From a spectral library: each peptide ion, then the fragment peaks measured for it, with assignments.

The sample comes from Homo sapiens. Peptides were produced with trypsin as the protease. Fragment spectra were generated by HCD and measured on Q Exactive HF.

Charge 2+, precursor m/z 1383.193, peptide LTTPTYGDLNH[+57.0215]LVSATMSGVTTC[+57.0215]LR
<peaks>
197.128 14 (b2-H2O)
201.123 20
226.119 16
272.172 24
286.105 24
304.113 18
369.225 33
385.172 54
403.182 38
474.254 17
482.310 72
484.242 35
502.251 27
534.221 14 (internal PTYGD)
551.259 13
631.288 13
650.330 21 (y5)
664.336 19
680.895 29
752.892 30
779.372 16
786.395 16
806.414 17 (y7)
845.426 14 (y15++)
858.441 18
878.432 15
893.455 24 (y8)
935.532 21
958.982 13 (y17++)
1001.494 20
1024.494 24 (y9)
1045.552 19
1068.504 13
1105.547 29
1106.529 17
1125.547 40 (y10)
1196.578 32 (y11)
1217.083 17 (y22-NH3++)
1219.595 13
1225.598 74 (y22++)
1242.612 20 (a11)
1254.604 14
1267.601 14 (y23-NH3++)
1268.579 15
1270.618 32 (b11)
1276.115 21 (y23++)
1283.609 100 (y12)
1296.635 17
1326.640 16 (y24++)
1337.696 16
1339.660 17
1340.655 17
1348.635 15
1351.661 16
1355.681 17
1360.767 20
1361.170 13
1361.697 24
1365.665 36 (b12-H2O)
1374.188 49 (prec-H2O++)
1374.679 91 (prec-NH3++)
1414.690 13
1437.735 14
1438.693 19
1439.716 22
1466.753 16
1482.759 51 (b13)
1495.765 59 (y14)
1503.203 14
1553.745 15
1571.765 15
1595.747 14
1601.380 36
1601.796 32
1602.123 16
1638.779 15
1640.807 19 (b15)
1641.771 15
1668.758 27
1677.812 13
1689.839 38 (y15)
1724.787 13
1732.780 20
1733.338 20
1741.869 15 (b16)
1755.901 15
1803.889 28 (y16)
1804.863 20
1838.843 20
1894.363 14
1907.914 14
1916.958 16 (y17)
1962.907 14
1971.396 16
1972.865 18
1979.929 61
1981.948 14
2028.989 13
2071.951 19
2089.039 19 (y19)
</peaks>
Match probability: 0.90